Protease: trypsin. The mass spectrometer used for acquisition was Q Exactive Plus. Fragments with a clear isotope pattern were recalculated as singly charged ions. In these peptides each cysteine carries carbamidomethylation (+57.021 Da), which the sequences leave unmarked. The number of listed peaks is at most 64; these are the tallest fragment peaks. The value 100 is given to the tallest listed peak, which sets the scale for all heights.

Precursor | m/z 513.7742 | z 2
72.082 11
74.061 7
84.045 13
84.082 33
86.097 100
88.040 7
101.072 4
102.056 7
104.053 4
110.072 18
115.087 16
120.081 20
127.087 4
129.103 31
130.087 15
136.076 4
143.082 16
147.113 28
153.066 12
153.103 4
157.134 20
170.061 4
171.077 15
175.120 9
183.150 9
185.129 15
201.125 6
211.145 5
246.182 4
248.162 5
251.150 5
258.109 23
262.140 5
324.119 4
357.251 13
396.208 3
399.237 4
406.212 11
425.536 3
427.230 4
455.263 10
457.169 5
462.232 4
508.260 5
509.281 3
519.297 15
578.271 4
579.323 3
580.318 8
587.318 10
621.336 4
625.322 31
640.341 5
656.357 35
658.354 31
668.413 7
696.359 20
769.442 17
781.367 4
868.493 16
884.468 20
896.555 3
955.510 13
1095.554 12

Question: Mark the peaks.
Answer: [(147.11, "y1"), (246.18, "y2"), (406.21, "y3"), (519.30, "y4"), (656.36, "y5"), (769.44, "y6"), (884.47, "y7"), (955.51, "y8"), (143.08, "b2"), (258.11, "b3"), (621.34, "b6"), (781.37, "b7"), (129.10, "y1-H2O"), (130.09, "y1-NH3"), (115.09, "a2"), (251.15, "int IH"), (72.08, "immonium V"), (84.08, "immonium K-NH3"), (86.10, "immonium L/I"), (88.04, "immonium D"), (110.07, "immonium H")]

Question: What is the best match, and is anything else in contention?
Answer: AADIHLCVK
Probability correct: 0.99